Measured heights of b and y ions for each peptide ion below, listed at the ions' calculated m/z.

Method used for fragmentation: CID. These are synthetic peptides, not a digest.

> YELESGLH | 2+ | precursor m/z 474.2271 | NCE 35
156.077/10 y1+, 293.113/609 b2+
326.182/30 y3+, 328.174/10 y6++
406.197/100 b3+, 413.214/130 y4+
535.240/60 b4+, 542.257/200 y5+
655.341/999 y6+, 784.384/40 y7+

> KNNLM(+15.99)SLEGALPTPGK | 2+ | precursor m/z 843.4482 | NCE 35
301.187/500 y3+, 402.235/29 y4+
499.287/470 y5+, 594.308/59 b11++
612.372/206 y6+, 617.308/59 b5+
683.409/59 y7+, 704.340/29 b6+
722.379/29 y14++, 740.430/411 y8+
741.885/118 b14++, 770.395/88 b15++
779.401/147 y15++, 817.424/118 b7+
869.473/206 y9+, 946.466/206 b8+
982.557/88 y10+, 1003.488/29 b9+
1069.589/323 y11+, 1074.525/235 b10+
1187.609/999 b11+, 1216.624/176 y12+
1284.662/29 b12+, 1329.708/59 y13+
1385.709/558 b13+, 1443.751/59 y14+
1539.784/29 b15+, 1557.794/88 y15+

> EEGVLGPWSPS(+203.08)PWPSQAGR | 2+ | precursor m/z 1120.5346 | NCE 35
415.182/10 b4+, 431.236/30 y4+
528.266/70 b5+, 585.288/30 b6+
594.786/20 y9++, 615.321/999 y6+
682.341/40 b7+, 686.828/30 y11++
801.400/70 y7+, 828.394/100 y13++
856.905/260 y14++, 868.420/350 b8+
898.453/170 y8+, 913.447/350 y15++
955.452/290 b9+, 991.492/120 y17++
1052.505/120 b10+, 1056.013/140 y18++
1188.564/20 y9+, 1285.617/390 y10+
1372.649/280 y11+, 1558.729/40 y12+
1655.781/140 y13+, 1712.803/190 y14+
1722.801/10 b14+, 1937.892/40 b16+

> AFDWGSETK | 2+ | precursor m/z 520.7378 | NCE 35
219.113/230 b2+, 248.160/80 y2+
334.140/200 b3+, 377.203/20 y3+
411.685/20 y7++, 464.235/60 y4+
485.219/80 y8++, 577.241/30 b5+
664.273/10 b6+, 707.336/290 y6+
793.315/40 b7+, 822.363/999 y7+
894.363/30 b8+, 969.431/10 y8+

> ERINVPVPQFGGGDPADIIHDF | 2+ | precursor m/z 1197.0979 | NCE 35
418.172/140 y3+, 513.278/20 b4+
531.256/50 y4+, 612.346/110 b5+
644.340/120 y5+, 647.849/70 b12++
709.399/10 b6+, 759.367/40 y6+
808.468/430 b7+, 905.520/20 b8+
927.457/999 y8+, 931.973/20 b18++
988.515/40 b19++, 1033.579/70 b9+
1042.484/30 y9+, 1057.045/110 b20++
1099.505/20 y10+, 1114.558/430 b21++
1132.577/90 y21++, 1156.527/40 y11+
1180.647/80 b10+, 1213.548/50 y12+
1237.669/30 b11+, 1294.690/20 b12+
1351.712/20 b13+, 1360.617/50 y13+
1466.739/909 b14+, 1585.728/400 y15+
1634.828/30 b16+, 1749.855/140 b17+
1781.849/130 y17+, 1862.940/80 b18+
1880.918/10 y18+, 1976.024/120 b19+